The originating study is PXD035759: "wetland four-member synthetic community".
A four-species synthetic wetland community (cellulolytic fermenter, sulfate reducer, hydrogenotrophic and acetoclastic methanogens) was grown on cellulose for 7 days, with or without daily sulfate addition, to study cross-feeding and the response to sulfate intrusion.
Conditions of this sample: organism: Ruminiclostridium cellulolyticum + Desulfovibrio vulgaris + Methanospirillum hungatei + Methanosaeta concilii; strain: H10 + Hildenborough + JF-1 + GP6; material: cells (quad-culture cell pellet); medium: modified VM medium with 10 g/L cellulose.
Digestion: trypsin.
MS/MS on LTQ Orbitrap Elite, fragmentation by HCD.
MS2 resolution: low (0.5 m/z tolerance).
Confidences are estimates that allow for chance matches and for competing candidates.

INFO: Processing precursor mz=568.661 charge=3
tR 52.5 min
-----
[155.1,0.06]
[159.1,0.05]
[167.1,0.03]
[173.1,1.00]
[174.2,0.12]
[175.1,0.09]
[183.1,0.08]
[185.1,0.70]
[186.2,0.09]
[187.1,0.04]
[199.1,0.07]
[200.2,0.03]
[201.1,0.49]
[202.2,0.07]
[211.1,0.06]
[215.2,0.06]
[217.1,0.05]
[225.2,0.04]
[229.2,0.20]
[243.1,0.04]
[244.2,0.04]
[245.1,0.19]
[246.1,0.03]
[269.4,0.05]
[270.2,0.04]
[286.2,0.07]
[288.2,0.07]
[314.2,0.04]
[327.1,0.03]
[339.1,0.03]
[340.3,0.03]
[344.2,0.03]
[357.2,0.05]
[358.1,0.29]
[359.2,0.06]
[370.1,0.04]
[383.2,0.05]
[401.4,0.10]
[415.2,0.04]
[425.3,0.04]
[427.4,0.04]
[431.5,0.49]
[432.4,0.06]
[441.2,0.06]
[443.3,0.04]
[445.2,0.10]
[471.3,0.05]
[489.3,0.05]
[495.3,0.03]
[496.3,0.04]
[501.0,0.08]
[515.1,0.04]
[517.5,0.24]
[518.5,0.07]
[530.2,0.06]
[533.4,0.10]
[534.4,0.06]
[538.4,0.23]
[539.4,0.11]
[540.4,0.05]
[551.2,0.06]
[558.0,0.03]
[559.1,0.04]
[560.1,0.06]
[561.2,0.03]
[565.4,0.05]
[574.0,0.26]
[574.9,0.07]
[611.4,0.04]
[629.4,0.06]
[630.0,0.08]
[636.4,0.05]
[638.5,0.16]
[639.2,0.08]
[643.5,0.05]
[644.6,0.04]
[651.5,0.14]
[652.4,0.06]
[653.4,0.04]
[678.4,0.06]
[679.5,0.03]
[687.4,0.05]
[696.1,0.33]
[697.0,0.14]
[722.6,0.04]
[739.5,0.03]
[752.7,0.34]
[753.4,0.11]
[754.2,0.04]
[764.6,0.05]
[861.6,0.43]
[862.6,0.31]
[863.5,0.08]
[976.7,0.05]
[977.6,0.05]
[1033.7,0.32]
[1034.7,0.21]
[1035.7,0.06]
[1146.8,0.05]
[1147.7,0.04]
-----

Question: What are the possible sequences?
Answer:
#1 TVIDEIGDPLIHLLR, probability 0.99

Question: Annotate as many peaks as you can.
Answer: 173.1 [a2] | 431.5 [y7++] | 201.1 [b2] | 861.6 [y7] | 752.7 [y13++] | 696.1 [y12++] | 1033.7 [y9] | 574.0 [y10++] | 517.5 [y9++] | 538.4 [y4] | 1034.7 [y9 13C] | 638.5 [y11++] | 651.5 [y5] | 539.4 [y4 13C] | 401.4 [y3] | 175.1 [y1] | 183.1 [b2-H2O] | 764.6 [y6] | 976.7 [y8] | 1146.8 [y10] | 314.2 [b3] | 1147.7 [y10 13C]

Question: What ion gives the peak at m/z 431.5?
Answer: Ion: y7++. m/z: 431.5. Corresponds to the last 7 residues (PLIHLLR), charge 2+.

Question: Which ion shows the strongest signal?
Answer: mz=173.1; ion=a2; description=the first 2 residues (TV), charge 1+, minus CO

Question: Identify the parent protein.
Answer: Chemotaxis protein CheA (Ccel_2027, B8I3N0, Ruminiclostridium cellulolyticum), residues 412 to 426.

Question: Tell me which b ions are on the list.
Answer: b2 and b3.